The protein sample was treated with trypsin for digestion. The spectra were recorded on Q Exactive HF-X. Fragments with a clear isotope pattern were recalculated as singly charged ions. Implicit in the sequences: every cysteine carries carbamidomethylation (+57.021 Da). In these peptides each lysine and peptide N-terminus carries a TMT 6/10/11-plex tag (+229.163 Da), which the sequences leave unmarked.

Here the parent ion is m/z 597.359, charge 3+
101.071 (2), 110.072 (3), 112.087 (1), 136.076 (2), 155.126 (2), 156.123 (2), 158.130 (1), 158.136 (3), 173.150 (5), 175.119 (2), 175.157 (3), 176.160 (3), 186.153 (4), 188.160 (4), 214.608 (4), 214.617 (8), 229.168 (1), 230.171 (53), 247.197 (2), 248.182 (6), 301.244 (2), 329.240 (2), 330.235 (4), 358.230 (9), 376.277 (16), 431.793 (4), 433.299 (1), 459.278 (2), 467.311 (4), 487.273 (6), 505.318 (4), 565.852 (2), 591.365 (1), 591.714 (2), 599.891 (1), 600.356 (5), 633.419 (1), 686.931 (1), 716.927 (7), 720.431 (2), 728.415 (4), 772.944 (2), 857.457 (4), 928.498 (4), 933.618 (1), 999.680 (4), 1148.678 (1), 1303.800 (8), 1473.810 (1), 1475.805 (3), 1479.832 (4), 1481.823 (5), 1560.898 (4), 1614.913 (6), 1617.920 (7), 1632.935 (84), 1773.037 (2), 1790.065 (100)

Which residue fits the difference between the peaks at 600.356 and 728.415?
The spacing comes out at 128.059. That corresponds to glutamine (Q), residue mass 128.059.

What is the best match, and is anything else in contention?
QELQEAKEK
Match confidence: 99%

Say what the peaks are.
376.277: y1 +K
505.318: y2 +E
431.793: y3 2+ +K
933.618: y4 +A
467.311: y4 2+
1303.800: y7 +LQE
716.927: y8 2+ +E
358.230: b1 +Q
487.273: b2 +E
600.356: b3 +L
728.415: b4 +Q
857.457: b5 +E
928.498: b6 +A
330.235: a1
459.278: a2
1790.065: parent
101.071: imm. Q
230.171: tag ion